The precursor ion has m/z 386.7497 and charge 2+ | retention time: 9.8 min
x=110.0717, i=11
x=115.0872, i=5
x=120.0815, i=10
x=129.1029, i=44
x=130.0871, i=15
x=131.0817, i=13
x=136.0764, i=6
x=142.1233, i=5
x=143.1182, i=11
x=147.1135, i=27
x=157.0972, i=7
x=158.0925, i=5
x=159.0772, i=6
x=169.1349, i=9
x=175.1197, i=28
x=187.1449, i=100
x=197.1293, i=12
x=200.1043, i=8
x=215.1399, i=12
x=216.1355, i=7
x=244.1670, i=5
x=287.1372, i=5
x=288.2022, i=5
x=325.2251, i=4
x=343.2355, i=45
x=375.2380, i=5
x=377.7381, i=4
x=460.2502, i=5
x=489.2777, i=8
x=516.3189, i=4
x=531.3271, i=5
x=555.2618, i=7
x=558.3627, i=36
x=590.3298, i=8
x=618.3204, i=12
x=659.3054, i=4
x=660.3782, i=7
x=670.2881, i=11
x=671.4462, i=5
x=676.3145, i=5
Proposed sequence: TISKPVK
Conf.: 95%
Formula: C35H65N9O10 | Calculated monoisotopic mass: 771.4854 Da | Share of listed intensity explained: 58% | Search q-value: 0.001
What each peak is: 129.1029 is y1-H2O; 130.0871 is y1-NH3; 147.1135 is y1; 187.1449 is a2; 197.1293 is b2-H2O; 215.1399 is b2; 216.1355 is SK internal; 325.2251 is y3-H2O; 343.2355 is y3; 558.3627 is y5; 671.4462 is y6

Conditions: Proteins were proteolysed with trypsin. Fragmentation | HCD.